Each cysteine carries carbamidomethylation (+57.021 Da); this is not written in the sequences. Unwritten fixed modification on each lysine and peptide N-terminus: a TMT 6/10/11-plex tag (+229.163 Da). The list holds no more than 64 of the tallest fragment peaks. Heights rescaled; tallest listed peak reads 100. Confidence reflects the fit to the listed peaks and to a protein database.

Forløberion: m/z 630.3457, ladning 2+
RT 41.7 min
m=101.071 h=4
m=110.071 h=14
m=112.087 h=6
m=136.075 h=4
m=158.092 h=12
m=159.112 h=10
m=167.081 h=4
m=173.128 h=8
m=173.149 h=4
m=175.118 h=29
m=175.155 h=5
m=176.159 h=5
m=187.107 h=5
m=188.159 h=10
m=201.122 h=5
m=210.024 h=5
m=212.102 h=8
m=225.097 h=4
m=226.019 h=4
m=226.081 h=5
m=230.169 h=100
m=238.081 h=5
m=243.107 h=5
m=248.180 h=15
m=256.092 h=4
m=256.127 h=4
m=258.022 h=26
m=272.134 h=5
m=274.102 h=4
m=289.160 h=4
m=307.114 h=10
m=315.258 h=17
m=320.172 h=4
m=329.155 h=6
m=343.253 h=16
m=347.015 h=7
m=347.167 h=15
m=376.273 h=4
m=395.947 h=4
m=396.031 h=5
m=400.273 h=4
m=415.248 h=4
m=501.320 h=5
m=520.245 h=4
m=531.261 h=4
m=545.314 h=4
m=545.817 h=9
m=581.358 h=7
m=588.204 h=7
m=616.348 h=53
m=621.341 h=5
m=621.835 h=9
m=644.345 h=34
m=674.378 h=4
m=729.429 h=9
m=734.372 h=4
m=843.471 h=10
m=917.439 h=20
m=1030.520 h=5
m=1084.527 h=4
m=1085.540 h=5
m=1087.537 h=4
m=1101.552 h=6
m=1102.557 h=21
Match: IGTDINQNR (confidence 99%)
PTMs: only the fixed ones; Explained intensity: 54%; Bond coverage: 8 of 8; Protein match: CWF19-like protein 2 (Cwf19l2, Q8BG79); Residues: 601-609; Measured neutral mass: 1258.677 Da; Residues whose order the peaks leave open: none
Peak assignments:
230.169 cleaved tag
616.348 b4
644.345 y5
175.118 y1
917.439 y8
315.258 a1
343.253 b1
158.092 y1-17
843.471 b6
621.835 parent-17^2
729.429 b5
112.087 immonium R-17
272.134 y2-17
501.320 b3
621.341 parent-18^2
400.273 b2
256.092 GTD-18 internal
101.071 immonium Q
531.261 y4
289.160 y2
274.102 GTD internal

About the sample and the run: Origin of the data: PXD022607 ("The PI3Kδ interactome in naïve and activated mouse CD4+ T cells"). Taxon: Mus musculus. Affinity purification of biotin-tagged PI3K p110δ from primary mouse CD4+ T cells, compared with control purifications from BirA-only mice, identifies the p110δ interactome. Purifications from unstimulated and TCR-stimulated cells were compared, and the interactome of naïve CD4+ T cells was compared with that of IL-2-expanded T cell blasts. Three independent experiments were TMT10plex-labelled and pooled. The digesting enzyme was trypsin. Acquisition: HCD on Q Exactive Plus.